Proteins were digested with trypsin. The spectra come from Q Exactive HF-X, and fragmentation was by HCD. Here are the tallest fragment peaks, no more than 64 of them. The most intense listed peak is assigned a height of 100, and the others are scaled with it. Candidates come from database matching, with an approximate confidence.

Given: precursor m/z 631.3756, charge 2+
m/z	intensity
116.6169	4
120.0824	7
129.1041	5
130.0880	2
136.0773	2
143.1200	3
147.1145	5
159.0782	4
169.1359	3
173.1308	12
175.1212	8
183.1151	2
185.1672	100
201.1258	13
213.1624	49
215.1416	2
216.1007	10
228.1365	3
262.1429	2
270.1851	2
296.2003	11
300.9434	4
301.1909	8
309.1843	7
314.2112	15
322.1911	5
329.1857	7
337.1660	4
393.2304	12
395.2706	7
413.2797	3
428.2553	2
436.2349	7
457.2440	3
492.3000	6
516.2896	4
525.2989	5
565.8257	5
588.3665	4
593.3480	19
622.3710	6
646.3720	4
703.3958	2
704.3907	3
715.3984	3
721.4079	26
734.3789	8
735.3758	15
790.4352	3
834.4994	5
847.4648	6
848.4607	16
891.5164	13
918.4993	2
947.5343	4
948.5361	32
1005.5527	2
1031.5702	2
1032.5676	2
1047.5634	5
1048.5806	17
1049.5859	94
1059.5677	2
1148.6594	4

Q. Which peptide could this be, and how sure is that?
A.
1) IVTGGLQTVAFR: almost certain, 99%

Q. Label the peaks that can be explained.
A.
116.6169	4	unknown
120.0824	7	Imm-F
129.1041	5	unknown
130.0880	2	unknown
136.0773	2	unknown
143.1200	3	unknown
147.1145	5	unknown
159.0782	4	internal TG
169.1359	3	unknown
173.1308	12	internal VT-CO
175.1212	8	y_1+
183.1151	2	internal VT-H2O
185.1672	100	a_2+
201.1258	13	internal VT
213.1624	49	b_2+
215.1416	2	unknown
216.1007	10	internal TGG
228.1365	3	internal GGL
262.1429	2	unknown
270.1851	2	unknown
296.2003	11	b_3-H2O+
300.9434	4	unknown
301.1909	8	unknown
309.1843	7	unknown
314.2112	15	b_3+
322.1911	5	y_2+
329.1857	7	internal QTV
337.1660	4	unknown
393.2304	12	y_3+
395.2706	7	unknown
413.2797	3	unknown
428.2553	2	b_5+
436.2349	7	unknown
457.2440	3	unknown
492.3000	6	y_4+
516.2896	4	y_10-H2O++
525.2989	5	y_10++
565.8257	5	y_11-H2O++
588.3665	4	unknown
593.3480	19	y_5+
622.3710	6	prec-H2O++
646.3720	4	unknown
703.3958	2	y_6-H2O+
704.3907	3	unknown
715.3984	3	unknown
721.4079	26	y_6+
734.3789	8	unknown
735.3758	15	unknown
790.4352	3	unknown
834.4994	5	y_7+
847.4648	6	unknown
848.4607	16	unknown
891.5164	13	y_8+
918.4993	2	unknown
947.5343	4	unknown
948.5361	32	y_9+
1005.5527	2	unknown
1031.5702	2	y_10-H2O+
1032.5676	2	y_10-NH3+
1047.5634	5	unknown
1048.5806	17	unknown
1049.5859	94	y_10+
1059.5677	2	unknown
1148.6594	4	y_11+

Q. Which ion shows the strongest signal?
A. Ion: a_2+. m/z: 185.1672. Corresponds to the first 2 residues (IV), charge 1+, minus CO.

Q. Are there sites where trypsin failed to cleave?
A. No missed cleavages.